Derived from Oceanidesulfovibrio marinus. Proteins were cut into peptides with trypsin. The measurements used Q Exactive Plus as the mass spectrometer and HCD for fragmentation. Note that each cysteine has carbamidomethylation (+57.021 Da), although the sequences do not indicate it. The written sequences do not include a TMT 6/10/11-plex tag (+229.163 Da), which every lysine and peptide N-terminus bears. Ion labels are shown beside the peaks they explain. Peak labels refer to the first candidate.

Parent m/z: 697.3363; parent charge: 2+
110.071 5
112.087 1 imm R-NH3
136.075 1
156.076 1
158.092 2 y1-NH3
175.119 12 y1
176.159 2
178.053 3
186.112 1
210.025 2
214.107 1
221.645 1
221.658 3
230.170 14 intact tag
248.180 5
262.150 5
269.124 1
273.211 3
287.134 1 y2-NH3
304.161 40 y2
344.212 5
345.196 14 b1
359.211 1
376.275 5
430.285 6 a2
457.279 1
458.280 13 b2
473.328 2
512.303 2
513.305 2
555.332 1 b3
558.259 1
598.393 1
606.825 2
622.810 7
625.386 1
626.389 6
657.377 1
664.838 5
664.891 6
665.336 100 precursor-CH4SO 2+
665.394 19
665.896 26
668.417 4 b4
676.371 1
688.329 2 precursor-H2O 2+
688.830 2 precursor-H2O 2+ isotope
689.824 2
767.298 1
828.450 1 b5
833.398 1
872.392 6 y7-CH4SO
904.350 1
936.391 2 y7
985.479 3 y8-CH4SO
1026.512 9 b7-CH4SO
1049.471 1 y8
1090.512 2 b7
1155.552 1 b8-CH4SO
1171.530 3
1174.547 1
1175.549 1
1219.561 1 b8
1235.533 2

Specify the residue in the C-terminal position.
R (arginine).

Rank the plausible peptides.
DIPICM[+15.9949]DER, 99%

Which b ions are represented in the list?
b1, b2, b3, b4, b5, b7 and b8.

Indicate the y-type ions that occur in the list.
y1, y2, y7 and y8.

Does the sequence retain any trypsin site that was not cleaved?
No.

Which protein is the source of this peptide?
Ribosomal RNA large subunit methyltransferase H (rlmH, A0ABX6NCR4), residues 67 to 75.